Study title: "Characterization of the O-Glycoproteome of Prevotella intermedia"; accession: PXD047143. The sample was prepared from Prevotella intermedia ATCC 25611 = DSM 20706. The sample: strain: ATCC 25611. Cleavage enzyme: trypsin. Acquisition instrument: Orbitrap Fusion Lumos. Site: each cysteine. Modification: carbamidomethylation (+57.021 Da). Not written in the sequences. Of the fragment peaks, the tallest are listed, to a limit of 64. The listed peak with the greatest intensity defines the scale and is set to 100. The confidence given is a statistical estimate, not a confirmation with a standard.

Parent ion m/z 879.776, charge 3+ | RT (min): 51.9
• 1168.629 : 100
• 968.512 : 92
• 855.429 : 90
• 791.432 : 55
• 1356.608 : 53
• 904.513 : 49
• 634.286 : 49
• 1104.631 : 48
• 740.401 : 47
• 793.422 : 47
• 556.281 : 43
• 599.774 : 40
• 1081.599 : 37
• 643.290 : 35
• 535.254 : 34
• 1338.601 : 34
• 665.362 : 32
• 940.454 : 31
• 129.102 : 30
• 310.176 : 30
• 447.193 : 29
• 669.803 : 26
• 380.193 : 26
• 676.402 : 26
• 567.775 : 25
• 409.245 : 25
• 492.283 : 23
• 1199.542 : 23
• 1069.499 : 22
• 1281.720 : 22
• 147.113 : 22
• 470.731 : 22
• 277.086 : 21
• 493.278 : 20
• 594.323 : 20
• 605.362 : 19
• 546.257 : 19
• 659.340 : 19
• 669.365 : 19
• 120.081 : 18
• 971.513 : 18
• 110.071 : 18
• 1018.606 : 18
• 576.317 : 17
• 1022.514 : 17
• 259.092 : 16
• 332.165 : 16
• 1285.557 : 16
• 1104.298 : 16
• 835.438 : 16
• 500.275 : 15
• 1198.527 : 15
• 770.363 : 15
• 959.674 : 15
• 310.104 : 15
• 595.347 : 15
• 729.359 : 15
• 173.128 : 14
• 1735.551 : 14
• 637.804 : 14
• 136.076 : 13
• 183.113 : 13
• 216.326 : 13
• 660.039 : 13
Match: IEHLTAQM[Oxidation]EESAISLLDAIM[Oxidation]VYK
Probability: 99%
Matched intensity: 78%
Cleavages seen: 20 of 22
Neutral mass: 2636.306 Da
Residues whose order the peaks leave open: I1-H3
Interpreted peaks:
mz,ion
110.071,immonium H
129.102,y1-18
136.076,immonium Y
147.113,y1
259.092,int. EE
277.086,int. M[Oxidation]E
310.176,y2
332.165,int. AIM[Oxidation]
380.193,b3
409.245,y3
447.193,int. DAIM[Oxidation]
470.731,b8^2
492.283,y4-64
493.278,b4
535.254,b9^2
556.281,y4
576.317,b5-18
594.323,b5
599.774,b10^2
605.362,y5-64
634.286,b11-18^2
643.290,b11^2
665.362,b6
669.365,y5
669.803,b12-18^2
676.402,y6-64
740.401,y6
791.432,y7-64
793.422,b7
855.429,y7
904.513,y8-64
940.454,b8
968.512,y8
1069.499,b9
1081.599,y9
1104.631,y10-64
1168.629,y10
1281.720,y11
1338.601,b12-18
1356.608,b12